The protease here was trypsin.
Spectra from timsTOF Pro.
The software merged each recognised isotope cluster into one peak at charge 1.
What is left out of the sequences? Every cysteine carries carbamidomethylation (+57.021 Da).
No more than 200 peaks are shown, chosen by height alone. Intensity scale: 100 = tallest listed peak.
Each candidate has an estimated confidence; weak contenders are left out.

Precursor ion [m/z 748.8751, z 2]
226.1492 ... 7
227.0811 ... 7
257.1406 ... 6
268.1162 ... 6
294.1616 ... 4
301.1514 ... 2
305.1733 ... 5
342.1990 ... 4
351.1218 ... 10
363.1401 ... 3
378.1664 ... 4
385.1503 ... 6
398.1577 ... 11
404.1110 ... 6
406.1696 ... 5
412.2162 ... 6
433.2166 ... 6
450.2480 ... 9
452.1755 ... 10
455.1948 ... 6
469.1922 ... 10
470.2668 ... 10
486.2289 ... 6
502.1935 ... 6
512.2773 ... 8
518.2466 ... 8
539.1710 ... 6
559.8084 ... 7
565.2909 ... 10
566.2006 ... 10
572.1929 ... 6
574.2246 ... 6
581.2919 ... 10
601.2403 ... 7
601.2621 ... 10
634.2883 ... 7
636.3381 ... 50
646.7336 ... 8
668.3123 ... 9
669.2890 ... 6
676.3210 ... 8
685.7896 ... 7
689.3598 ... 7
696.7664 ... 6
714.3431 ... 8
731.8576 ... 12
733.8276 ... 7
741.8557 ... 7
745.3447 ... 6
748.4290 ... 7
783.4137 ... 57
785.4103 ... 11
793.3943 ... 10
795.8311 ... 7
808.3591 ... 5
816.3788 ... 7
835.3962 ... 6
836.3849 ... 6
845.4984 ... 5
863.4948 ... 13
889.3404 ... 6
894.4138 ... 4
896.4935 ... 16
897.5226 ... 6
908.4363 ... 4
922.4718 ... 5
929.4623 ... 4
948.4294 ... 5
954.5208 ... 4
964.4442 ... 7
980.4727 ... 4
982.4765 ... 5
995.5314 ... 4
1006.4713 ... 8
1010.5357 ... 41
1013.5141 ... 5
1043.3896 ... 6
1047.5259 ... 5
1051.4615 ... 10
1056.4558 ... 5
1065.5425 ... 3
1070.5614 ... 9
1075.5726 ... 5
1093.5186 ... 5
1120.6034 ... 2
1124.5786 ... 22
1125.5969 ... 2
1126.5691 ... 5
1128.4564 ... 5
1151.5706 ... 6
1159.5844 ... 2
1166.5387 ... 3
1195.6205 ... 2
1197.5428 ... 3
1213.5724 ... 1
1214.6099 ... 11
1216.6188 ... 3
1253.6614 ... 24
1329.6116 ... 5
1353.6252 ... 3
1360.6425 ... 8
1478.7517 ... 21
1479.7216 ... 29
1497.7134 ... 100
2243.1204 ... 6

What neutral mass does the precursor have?
1495.736 Da = 2 × (m/z − 1.00728).

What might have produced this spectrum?
EDKNNLFSVQFR
Confidence: 99%

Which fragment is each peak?
y3-NH3+ (433.2166); y3+ (450.2480); int. KNNL (470.2668); b5+ (601.2621); y5+ (636.3381); b6+ (714.3431); y6+ (783.4137); y7+ (896.4935); b8+ (948.4294); y8+ (1010.5357); b9+ (1047.5259); y9+ (1124.5786)

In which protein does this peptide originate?
Presequence protease, mitochondrial (Pitrm1, Q8K411), residues 82 to 93.

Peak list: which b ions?
b5, b6, b8 and b9.

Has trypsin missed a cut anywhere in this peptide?
No cut occurred after K3, so the count is 1.

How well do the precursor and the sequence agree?
The theoretical m/z is 748.8782, which gives an error of -4.2 ppm.